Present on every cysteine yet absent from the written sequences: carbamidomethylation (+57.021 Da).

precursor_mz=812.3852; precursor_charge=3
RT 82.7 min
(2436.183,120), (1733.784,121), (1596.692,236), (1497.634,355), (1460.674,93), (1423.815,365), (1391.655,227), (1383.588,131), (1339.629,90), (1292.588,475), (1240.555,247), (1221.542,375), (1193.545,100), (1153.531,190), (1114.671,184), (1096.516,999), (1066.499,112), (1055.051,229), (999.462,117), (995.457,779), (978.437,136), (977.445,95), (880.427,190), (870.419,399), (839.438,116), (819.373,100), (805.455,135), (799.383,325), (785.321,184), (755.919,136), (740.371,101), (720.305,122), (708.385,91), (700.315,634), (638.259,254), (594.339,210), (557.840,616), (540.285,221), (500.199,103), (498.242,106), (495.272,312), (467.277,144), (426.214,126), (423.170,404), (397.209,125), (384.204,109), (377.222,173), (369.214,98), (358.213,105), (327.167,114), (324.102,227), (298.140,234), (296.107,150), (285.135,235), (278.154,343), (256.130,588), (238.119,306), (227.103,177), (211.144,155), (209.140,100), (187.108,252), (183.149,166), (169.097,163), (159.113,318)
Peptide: VSSAPIFHVNGDDPEAVCYVMK (99%)
Mods: only the fixed ones
Calculated mass: 2434.1297 Da
Mass error: +1.7 ppm
Matched intensity: 50%
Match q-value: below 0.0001
Observed mass: 2434.134 Da
Order not shown by the fragments: V1-S2, S3-H8, G11-D13, M21-K22
Assignments: a2 159.113 | b2-H2O 169.097 | b2 187.108 | b3-H2O 256.130 | y2 278.154 | internal PEA 298.140 | b4-H2O 327.167 | internal PIF 358.213 | internal SAPI 369.214 | y3 377.222 | internal FHV 384.204 | internal PEAV 397.209 | internal VCY 423.170 | internal PIFH 495.272 | internal FHVN 498.242 | y4 540.285 | internal PIFHV 594.339 | y5 700.315 | internal PIFHVN 708.385 | internal PEAVCY 720.305 | y6 799.383 | b8 839.438 | y7 870.419 | y8 999.462 | y9 1096.516 | b13 1339.629 | y12 1383.588 | y13 1497.634 | y14 1596.692

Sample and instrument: Recorded for this sample: organism: Cuerna striata; material: spermatostyles (pooled from several males); extract: SDS-PAGE gel slice, in-gel tryptic digest; fraction: gel slice 2. The digesting enzyme was trypsin. The peptides were measured on Orbitrap Fusion Lumos.